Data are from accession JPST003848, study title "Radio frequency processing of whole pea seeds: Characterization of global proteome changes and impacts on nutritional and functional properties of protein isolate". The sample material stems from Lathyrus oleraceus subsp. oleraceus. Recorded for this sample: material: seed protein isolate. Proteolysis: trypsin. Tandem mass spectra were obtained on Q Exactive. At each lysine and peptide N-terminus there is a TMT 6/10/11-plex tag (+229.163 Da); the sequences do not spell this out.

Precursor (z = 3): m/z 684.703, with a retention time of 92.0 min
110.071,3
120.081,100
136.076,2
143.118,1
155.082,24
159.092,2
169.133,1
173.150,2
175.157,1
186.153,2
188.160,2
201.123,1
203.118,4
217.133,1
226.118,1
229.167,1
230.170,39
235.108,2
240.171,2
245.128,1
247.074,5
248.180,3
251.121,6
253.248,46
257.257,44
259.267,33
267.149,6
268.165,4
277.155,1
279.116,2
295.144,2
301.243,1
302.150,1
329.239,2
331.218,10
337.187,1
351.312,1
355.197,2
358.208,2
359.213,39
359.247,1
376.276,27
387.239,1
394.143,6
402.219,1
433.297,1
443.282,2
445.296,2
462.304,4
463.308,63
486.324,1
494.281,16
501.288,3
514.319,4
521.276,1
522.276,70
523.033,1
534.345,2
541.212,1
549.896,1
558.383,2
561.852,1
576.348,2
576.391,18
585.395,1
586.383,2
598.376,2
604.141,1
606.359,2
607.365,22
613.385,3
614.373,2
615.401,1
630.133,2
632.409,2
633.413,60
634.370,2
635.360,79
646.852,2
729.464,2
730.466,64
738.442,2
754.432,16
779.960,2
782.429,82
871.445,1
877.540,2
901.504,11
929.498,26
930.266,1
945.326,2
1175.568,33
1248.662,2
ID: EYIFFMDFPGLSK
How sure: 0.99
Mods: only the fixed ones
Molecular formula: C94[13C]8H148N16[15N]2O24S
Bonds covered: 11 of 12
Taxon: Pisum sativum
Neutral mass: 2051.087 Da
Explained peaks: {"imm. F": 120.081, "b4": 782.429, "b3": 635.360, "b2": 522.276, "y5": 730.466, "y2": 463.308, "y4": 633.413, "b1": 359.213, "intact tag": 230.170, "b7": 1175.568, "y1": 376.276, "b5": 929.498, "int(PG)": 155.082, "a3": 607.365, "y3": 576.391, "a2": 494.281, "a4": 754.432, "a5": 901.504, "a1": 331.218, "int(FF-CO)": 267.149, "int(FMD)": 394.143, "int(FM-CO)": 251.121, "int(MD)": 247.074, "int(PGL)": 268.165, "int(FF)": 295.144, "int(FM)": 279.116, "imm. Y": 136.076, "y6": 877.540, "y2-H2O": 445.296, "int(PGLS)": 355.197, "y3-H2O": 558.383, "int(FFMD)": 541.212, "int(FPG)": 302.150, "int(YI)": 277.155, "y1-NH3": 359.247, "int(FP-CO)": 217.133, "int(FP)": 245.128, "y4-H2O": 615.401, "int(LS)": 201.123}